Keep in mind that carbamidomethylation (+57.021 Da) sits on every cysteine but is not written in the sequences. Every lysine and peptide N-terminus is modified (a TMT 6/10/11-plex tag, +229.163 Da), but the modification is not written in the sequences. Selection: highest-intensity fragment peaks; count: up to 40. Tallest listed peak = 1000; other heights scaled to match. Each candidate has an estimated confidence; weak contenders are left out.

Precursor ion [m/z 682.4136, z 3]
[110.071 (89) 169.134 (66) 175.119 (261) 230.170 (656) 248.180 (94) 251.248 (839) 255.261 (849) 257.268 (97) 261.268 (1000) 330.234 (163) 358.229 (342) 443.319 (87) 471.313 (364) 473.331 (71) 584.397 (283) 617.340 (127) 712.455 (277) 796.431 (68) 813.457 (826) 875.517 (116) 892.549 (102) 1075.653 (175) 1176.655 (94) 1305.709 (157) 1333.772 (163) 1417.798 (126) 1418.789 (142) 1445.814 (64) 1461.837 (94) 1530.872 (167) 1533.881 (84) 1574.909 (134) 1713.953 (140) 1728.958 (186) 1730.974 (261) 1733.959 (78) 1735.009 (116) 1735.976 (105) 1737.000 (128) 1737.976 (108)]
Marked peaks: y1 = 175.12, y5 = 617.34, y7 = 813.46, y9 = 1333.77, y10 = 1461.84, y11 = 1574.91, b1 = 358.23, b2 = 471.31, b3 = 584.40, b4 = 712.46, b5 = 875.52, y7-NH3 = 796.43, a1 = 330.23, a2 = 443.32, whole tag = 230.17
Proposed sequence: QIIQYKPVSNQLR
Match confidence: 99%
Theoretical neutral mass: 2044.2199 Da
Error: -0.4 ppm
Matched intensity: 43%
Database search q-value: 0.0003
Neutral mass: 2044.219 Da
Order not fixed by the main ion series: P7-V8, S9-L12

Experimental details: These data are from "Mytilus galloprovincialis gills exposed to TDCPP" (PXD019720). Taxon: Mytilus galloprovincialis. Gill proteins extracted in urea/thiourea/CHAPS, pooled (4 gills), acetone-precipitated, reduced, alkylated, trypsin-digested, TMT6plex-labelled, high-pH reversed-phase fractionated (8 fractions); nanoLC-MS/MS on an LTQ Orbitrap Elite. Recorded for this sample: run type: fraction series; material: gills; mixed conditions: control, solvent control (acetone) and TDCPP 10 µg/L at 7 and 28 days; extract: high pH reversed-phase peptide fraction; fraction: fraction 8. Peptides were generated by digestion with trypsin. Acquired on LTQ Orbitrap Elite.